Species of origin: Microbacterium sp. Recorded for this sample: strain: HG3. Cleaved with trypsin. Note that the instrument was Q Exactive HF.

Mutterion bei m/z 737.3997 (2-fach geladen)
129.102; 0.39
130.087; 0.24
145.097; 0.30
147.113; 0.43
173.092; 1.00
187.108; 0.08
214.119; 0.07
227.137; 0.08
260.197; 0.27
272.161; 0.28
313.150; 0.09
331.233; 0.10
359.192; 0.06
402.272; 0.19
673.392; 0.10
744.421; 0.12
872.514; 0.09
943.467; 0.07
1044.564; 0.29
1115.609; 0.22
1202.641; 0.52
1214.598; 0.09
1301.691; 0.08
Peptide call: TAVSAGDKAAAEAALK
Assignment confidence: secure, 99%
PTMs: none
Molecular formula: C62H108N18O23
Bond coverage: 12 of 15
Protein: Small ribosomal subunit protein bS20 (rpsT, A0A4Y4B5S7)
Residues whose order the peaks leave open: T1-A2, G6-D7
Fragment matches: 147.113: y1; 260.197: y2; 331.233: y3; 402.272: y4; 673.392: y7; 744.421: y8; 872.514: y9; 1044.564: y11; 1115.609: y12; 1202.641: y13; 1301.691: y14; 173.092: b2; 272.161: b3; 359.192: b4; 943.467: b11; 1214.598: b14; 129.102: y1-18; 130.087: y1-17; 145.097: a2; 187.108: int VS; 214.119: int AAA